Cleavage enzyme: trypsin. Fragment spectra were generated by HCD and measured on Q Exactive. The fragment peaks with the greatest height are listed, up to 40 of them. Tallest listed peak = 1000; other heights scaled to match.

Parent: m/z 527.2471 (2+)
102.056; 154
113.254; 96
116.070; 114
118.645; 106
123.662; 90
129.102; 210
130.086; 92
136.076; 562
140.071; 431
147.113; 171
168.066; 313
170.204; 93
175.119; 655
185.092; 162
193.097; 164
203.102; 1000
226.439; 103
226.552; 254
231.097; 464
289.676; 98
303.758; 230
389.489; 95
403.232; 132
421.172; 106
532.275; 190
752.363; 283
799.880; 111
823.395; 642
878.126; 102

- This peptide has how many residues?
  9 amino acid residues.

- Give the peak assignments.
  y1+ +R = 175.119, y3+ +ID = 403.232, y4+ +E = 532.275, y6+ +GY = 752.363, y7+ +A = 823.395, b2+ +TE = 231.097, a2+ = 203.102, int. EAGY = 421.172, immonium E = 102.056, immonium Y = 136.076

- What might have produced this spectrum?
  TEAGYEIDR
Confidence in the match: 99%
Runners-up: none found

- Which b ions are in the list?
  b2.

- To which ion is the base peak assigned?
  What appears at m/z 203.102 is a2+, namely the first 2 residues (TE), charge 1+, minus CO.

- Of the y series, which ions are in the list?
  y1, y3, y4, y6 and y7.

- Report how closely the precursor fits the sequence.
  Calculated m/z: 527.2460; error: +2.1 ppm.